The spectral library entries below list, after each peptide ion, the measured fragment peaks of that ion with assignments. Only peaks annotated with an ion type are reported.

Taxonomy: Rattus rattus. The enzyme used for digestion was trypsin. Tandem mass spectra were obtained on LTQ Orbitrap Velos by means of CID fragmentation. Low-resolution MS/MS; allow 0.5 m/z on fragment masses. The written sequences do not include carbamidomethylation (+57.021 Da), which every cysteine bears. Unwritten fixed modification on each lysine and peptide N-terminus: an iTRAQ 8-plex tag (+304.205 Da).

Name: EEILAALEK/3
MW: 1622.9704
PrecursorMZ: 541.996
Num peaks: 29
290.80 2 y2++
347.42 6 y3++
382.86 4 y4++
395.41 17 b4++
418.40 3 y5++
430.93 58 b5++
451.41 79 y1+
452.36 8 y1+ iso1
466.44 100 b6++
562.39 16 y2-H2O+
580.40 100 y2+
581.40 16 y2+ iso1
587.54 18 b8++
675.51 3 y3-H2O+
676.45 13 b3+
677.45 2 b3+ iso1
693.52 24 y3+
694.51 7 y3+ iso1
764.59 8 y4+
765.58 3 y4+ iso1
789.55 11 b4+
790.55 3 b4+ iso1
835.59 3 y5+
860.59 19 b5+
861.58 7 b5+ iso1
931.63 67 b6+
932.58 25 b6+ iso1
1044.70 4 b7+
1045.71 2 b7+ iso1
Estimated confidence: almost certain

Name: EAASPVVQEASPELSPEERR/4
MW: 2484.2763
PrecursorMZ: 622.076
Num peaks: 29
430.44 14 b6++
434.34 7 b1+
479.93 18 b7++
505.41 8 b2+
506.39 3 b2+ iso1
543.30 33 y14+++
557.01 21 y9++
576.39 24 b3+
577.44 5 b3+ iso1
600.43 4 y10++
636.10 93 y11++
637.69 18 y17+++
644.23 8 b10++
645.40 17 b4-H2O+
646.39 6 b4-H2O+ iso1
663.44 47 b4+
664.42 12 b4+ iso1
691.63 9 y12-H2O++
700.68 90 y12++
764.72 100 y13++
814.25 61 y14++
841.59 13 b6-H2O+
842.61 5 b6-H2O+ iso1
859.56 41 b6+
860.56 16 b6+ iso1
863.85 10 y15++
912.32 32 y16++
958.65 14 b7+
959.62 5 b7+ iso1
Estimated confidence: almost certain

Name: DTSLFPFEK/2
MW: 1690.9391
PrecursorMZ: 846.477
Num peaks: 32
420.32 61 b1+
421.29 5 b1+ iso1
451.38 40 y1+
477.32 5 y5-H2O++
503.30 8 b2-H2O+
521.30 13 b2+
562.37 6 y2-H2O+
580.38 13 y2+ or a3+
590.31 20 b3-H2O+
608.33 26 b3+
693.46 19 a4+
703.44 41 b4-H2O+
704.45 9 b4-H2O+ iso1
721.48 55 b4+
722.52 9 b4+ iso1
727.51 8 y3+
806.56 8 y4-H2O+
824.53 21 y4+
850.54 12 b5-H2O+
868.52 100 b5+
869.55 35 b5+ iso1
971.61 51 y5+
972.62 23 y5+ iso1
1084.69 16 y6+
1085.69 8 y6+ iso1
1112.61 9 b7+
1171.67 17 y7+
1172.64 8 y7+ iso1
1241.60 22 b8+
1242.65 12 b8+ iso1
1272.71 42 y8+
1273.70 29 y8+ iso1
Estimated confidence: almost certain

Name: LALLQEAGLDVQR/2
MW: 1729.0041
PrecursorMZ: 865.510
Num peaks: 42
390.37 11 a1+
402.34 46 y3+
403.33 7 y3+ iso1
418.38 72 b1+
419.31 8 b1+ iso1
461.37 8 a2+
489.37 70 b2+
490.36 9 b2+ iso1
517.33 13 y4+
574.43 11 a3+
602.47 66 b3+
603.48 12 b3+ iso1
630.44 6 y5+
687.49 43 y6+
688.46 10 y6+ iso1
715.61 46 b4+
716.61 12 b4+ iso1
758.48 59 y7+
759.55 18 y7+ iso1
815.76 6 a5+
869.54 10 y8-H2O+
887.55 35 y8+
888.59 11 y8+ iso1
972.67 30 b6+
973.70 17 b6+ iso1
997.57 12 y9-H2O+
998.60 33 y9-NH3+
999.60 11 y9-NH3+ iso1
1015.62 38 y9+
1016.58 19 y9+ iso1
1043.73 23 b7+
1044.73 9 b7+ iso1
1100.74 10 b8+
1128.67 84 y10+
1129.66 39 y10+ iso1
1213.76 10 b9+
1241.71 51 y11+
1242.72 28 y11+ iso1
1312.73 100 y12+
1313.71 61 y12+ iso1
1328.78 28 b10+
1329.75 24 b10+ iso1
Estimated confidence: almost certain

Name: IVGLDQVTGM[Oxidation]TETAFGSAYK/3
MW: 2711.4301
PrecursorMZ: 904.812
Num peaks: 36
402.24 8 b5++
418.35 30 b1+
451.37 37 y1+
517.38 21 b2+
614.42 100 y2+
615.39 25 y2+ iso1
668.09 13 b10++
685.47 34 y3+
686.46 9 y3+ iso1
687.52 16 b4+
772.51 37 y4+
773.70 22 y4+ iso1
783.22 11 b12++ or y12-H2O++
802.57 10 b5+
824.72 36 b13-H2O++
829.56 92 y5+
830.52 27 y5+ iso1
833.61 20 b13++ or y13-H2O++
860.20 100 b14-H2O++
869.37 36 b14++
930.61 11 b6+
933.70 11 b15-H2O++
942.75 31 b15++
958.64 12 y6-H2O+
971.30 44 b16++
976.60 60 y6+
977.60 29 y6+ iso1
1005.78 14 b17-H2O++
1029.71 49 b7+
1030.68 24 b7+ iso1
1041.31 37 b18-H2O++
1047.58 12 y7+
1130.67 30 b8+
1334.64 16 b10+
1335.69 9 b10+ iso1
1564.75 9 b12+ or y12-H2O+
Estimated confidence: almost certain

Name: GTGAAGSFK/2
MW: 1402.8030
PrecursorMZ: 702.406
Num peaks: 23
362.34 48 b1+
445.39 29 b2-H2O+
451.41 83 y1+
520.36 45 b3+
563.39 30 a4+
591.40 97 b4+
592.48 17 b4+ iso1
598.47 39 y2+
662.47 100 b5+
719.47 38 b6+
742.55 82 y4+
743.60 20 y4+ iso1
788.51 51 b7-H2O+
806.55 36 b7+
813.56 80 y5+
814.58 19 y5+ iso1
884.62 30 y6+
935.58 43 b8-H2O+
941.61 79 y7+
942.61 30 y7+ iso1
953.61 41 b8+
954.66 18 b8+ iso1
1042.67 35 y8+
Estimated confidence: almost certain